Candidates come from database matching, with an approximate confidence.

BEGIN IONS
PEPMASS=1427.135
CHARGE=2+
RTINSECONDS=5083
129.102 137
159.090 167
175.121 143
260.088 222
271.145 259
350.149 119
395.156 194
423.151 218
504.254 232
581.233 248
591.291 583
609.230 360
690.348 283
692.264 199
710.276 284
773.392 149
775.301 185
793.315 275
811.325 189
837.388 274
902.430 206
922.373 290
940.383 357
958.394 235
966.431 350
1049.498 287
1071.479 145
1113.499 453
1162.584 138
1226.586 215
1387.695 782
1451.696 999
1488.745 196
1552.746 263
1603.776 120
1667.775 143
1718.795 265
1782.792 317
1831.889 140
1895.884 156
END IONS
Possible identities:
1. SGDYWTTFIDDTPQLFEM[Oxidation]VSSQNR (confidence 99%)
Mods: oxidation on M18
Formula: C125H181N31O44S
Calculated monoisotopic mass: 2852.2599 Da
Intensity explained: 92%
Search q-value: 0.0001
Order not fixed by the main ion series: S1-D3, P13-Q14, S21-N23
Matched peaks: {"y12": 1451.696, "y12-CH4SO": 1387.695, "y5": 591.291, "y9": 1113.499, "b5": 609.230, "b8-H2O": 940.383, "y8": 966.431, "y15": 1782.792, "y9-CH4SO": 1049.498, "b6": 710.276, "y6": 690.348, "b7-H2O": 793.315, "y7": 837.388, "y15-CH4SO": 1718.795, "y13": 1552.746, "a5": 581.233, "b8": 958.394, "y4": 504.254, "b3": 260.088, "b4": 423.151, "y10": 1226.586, "y8-CH4SO": 902.430, "b6-H2O": 692.264, "y13-CH4SO": 1488.745, "a4": 395.156, "b7": 811.325, "imm. W": 159.090, "y16": 1895.884, "y7-CH4SO": 773.392, "b9": 1071.479, "y14": 1667.775, "y1": 175.121, "y16-CH4SO": 1831.889, "y10-CH4SO": 1162.584, "y14-CH4SO": 1603.776, "int. YW": 350.149}

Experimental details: Proteolysis: trypsin.